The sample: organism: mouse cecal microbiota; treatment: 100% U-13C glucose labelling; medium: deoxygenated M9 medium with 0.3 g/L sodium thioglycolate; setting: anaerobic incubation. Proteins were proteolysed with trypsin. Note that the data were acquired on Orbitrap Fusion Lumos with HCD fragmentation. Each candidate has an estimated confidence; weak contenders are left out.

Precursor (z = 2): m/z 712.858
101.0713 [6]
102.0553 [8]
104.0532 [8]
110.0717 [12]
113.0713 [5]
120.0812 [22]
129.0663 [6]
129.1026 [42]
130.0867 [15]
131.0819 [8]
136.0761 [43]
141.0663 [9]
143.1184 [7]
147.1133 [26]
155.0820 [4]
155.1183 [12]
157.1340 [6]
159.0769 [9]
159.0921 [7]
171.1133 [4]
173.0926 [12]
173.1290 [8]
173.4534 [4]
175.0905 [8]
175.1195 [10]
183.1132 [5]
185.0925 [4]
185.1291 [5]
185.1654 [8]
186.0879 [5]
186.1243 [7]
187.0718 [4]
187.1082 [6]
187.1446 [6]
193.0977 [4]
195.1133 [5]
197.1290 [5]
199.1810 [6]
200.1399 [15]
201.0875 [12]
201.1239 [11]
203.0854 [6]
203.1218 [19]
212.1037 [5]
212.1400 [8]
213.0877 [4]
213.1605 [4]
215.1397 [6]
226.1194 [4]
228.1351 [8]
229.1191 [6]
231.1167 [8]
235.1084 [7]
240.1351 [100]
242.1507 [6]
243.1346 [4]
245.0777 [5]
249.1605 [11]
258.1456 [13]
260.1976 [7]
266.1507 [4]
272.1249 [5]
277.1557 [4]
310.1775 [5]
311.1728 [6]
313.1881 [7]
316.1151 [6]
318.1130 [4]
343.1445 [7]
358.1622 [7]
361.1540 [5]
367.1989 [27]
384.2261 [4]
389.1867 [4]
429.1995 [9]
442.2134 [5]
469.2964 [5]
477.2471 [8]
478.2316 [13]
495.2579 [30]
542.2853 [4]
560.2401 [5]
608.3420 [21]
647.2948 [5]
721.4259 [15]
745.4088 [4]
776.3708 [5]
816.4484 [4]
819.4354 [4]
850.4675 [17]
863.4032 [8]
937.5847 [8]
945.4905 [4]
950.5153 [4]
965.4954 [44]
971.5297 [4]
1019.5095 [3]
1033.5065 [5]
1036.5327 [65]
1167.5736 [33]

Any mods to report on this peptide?
No, none to report.

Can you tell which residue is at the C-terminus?
Lysine, written K.

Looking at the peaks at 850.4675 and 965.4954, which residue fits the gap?
Difference 115.0279, in line with aspartate (D) (residue mass 115.0269).

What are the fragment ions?
y1 147.1133
y2 310.1775
y3 367.1989
y4 495.2579
y5 608.3420
y6 721.4259
y7 850.4675
y8 965.4954
y9 1036.5327
y10 1167.5736
b2 159.0769
b3 258.1456
b4 389.1867
y1-H2O 129.1026
y1-NH3 130.0867
y4-H2O 477.2471
y4-NH3 478.2316
y9-NH3 1019.5095
b2-H2O 141.0663
b3-H2O 240.1351
b5-H2O 442.2134
a2 131.0819
int TV-CO 173.1290
int MA-CO 175.0905
int TV-H2O 183.1132
int QG 186.0879
int AD 187.0718
int TV 201.1239
int MA 203.0854
int VM-CO 203.1218
int EL-CO 215.1397
int VM 231.1167
int IQ 242.1507
int EL 243.1346
int DE 245.0777
int ADE 316.1151
int MAD 318.1130
int DEL 358.1622
int ADEL 429.1995
imm Q 101.0713
imm E 102.0553
imm M 104.0532
imm Y 136.0761

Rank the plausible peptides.
GTVMADELIQGYK
Est. probability: 99%

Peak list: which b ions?
b2, b3 and b4.

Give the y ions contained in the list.
y1, y2, y3, y4, y5, y6, y7, y8, y9 and y10.